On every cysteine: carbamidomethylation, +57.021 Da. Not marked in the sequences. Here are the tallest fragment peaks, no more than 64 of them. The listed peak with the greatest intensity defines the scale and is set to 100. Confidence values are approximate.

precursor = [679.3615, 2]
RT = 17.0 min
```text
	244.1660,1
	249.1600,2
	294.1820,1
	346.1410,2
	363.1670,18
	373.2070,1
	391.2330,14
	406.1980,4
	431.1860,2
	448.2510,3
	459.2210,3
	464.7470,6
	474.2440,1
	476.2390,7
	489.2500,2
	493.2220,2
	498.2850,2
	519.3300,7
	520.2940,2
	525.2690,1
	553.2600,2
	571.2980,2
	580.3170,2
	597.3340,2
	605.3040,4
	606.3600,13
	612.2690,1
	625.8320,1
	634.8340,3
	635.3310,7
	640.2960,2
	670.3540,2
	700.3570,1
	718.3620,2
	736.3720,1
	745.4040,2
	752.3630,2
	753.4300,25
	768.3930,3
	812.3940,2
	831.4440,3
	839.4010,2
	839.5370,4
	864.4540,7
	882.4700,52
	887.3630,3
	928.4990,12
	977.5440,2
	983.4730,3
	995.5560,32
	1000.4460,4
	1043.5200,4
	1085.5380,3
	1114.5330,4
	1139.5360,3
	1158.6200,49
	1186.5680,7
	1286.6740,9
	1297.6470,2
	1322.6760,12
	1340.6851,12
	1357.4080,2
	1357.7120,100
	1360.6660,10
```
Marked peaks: y2 294.1820; b3-NH3 346.1410; b3 363.1670; y3 391.2330; int YIE 406.1980; b4-NH3 459.2210; y8++ 498.2850; y4 519.3300; y9-NH3++ 571.2980; y5 606.3600; y10-H2O++ 634.8340; y10-NH3++ 635.3310; precursor-H2O++ 670.3540; b6 752.3630; y6 753.4300; b7 839.4010; y7-H2O 864.4540; y7 882.4700; y8-H2O 977.5440; y8 995.5560; y9 1158.6200; y10 1286.6740; precursor 1357.7120
What it could be: {"AQYIEFSKPFK": 0.99}
Modifications: none; Elemental formula: C66H96N14O17; Calculated mass: 1356.7078 Da; Precursor error: +0.5 ppm; Bond coverage: 9 of 10; From protein: Glutamate receptor ionotropic, NMDA 1 (Grin1, P35438); Order taken from the database: F10-K11

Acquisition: The specimen is from Mus musculus. Recorded for this sample: extract: BONCAT-labelled protein enrichment (DBCO beads). For digestion, trypsin was used. Spectra were acquired on timsTOF Pro.